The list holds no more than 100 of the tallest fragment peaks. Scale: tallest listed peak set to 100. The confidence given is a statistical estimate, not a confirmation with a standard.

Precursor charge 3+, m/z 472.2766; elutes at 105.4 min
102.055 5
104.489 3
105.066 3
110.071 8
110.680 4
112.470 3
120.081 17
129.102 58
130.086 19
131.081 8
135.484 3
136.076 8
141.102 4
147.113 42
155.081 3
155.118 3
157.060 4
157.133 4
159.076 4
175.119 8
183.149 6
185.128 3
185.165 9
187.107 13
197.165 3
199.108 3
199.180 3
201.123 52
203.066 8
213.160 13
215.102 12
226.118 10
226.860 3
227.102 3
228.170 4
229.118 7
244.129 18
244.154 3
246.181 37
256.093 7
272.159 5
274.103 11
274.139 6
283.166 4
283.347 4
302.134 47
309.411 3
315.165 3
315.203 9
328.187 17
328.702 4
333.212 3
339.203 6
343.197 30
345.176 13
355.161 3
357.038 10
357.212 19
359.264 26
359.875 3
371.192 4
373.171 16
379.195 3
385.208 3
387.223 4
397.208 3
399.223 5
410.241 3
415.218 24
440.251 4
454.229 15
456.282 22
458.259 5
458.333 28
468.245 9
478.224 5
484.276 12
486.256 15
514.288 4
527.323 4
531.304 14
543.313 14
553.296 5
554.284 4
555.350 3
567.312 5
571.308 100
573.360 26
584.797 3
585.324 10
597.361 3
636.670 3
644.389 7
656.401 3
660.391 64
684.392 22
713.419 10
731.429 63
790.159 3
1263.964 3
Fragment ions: 129.102 is y(1)-H2O, 130.086 is y(1)-NH3, 131.081 is int AS-CO, 147.113 is y(1), 157.133 is int LA-CO, 159.076 is int AS, 185.128 is int LA, 185.165 is int VL-CO, 187.107 is int DV-CO, 201.123 is a(2), 203.066 is int SD, 213.160 is int VL, 215.102 is int DV, 228.170 is y(2)-H2O, 229.118 is b(2), 244.129 is int KD, 246.181 is y(2), 256.093 is int ASD-H2O, 272.159 is int LAS, 274.103 is int ASD, 302.134 is int SDV, 328.187 is int DVL, 339.203 is b(3)-H2O, 343.197 is int KDV, 357.212 is b(3), 359.264 is y(3), 373.171 is int ASDV, 399.223 is int DVLA, 415.218 is int SDVL, 454.229 is b(4)-H2O, 456.282 is int IKDV, 458.333 is y(4), 543.313 is a(5), 553.296 is b(5)-H2O, 554.284 is b(5)-NH3, 555.350 is y(5)-H2O, 571.308 is b(5), 573.360 is y(5), 585.324 is b(11)++, 656.401 is a(6), 660.391 is y(6), 684.392 is b(6), 713.419 is y(7)-H2O, 731.429 is y(7)
Possible peptides:
- DIKDVLASDVLVK	99%
Molecular formula: C63H111N15O21 | Precursor error: +0.1 ppm | Bond coverage: 10 of 12 | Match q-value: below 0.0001 | Source protein: NAD(P) transhydrogenase, mitochondrial (nnt, A0A8P4GE10) | Taxon: Dicentrarchus labrax

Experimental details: Origin (species): Dicentrarchus labrax. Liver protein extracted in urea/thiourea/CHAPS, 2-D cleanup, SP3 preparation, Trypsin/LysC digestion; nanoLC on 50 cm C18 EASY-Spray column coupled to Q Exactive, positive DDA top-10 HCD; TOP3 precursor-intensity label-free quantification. Sample conditions: material: liver; time: 85 days of feeding. The proteins underwent trypsin digestion. Run on Q Exactive.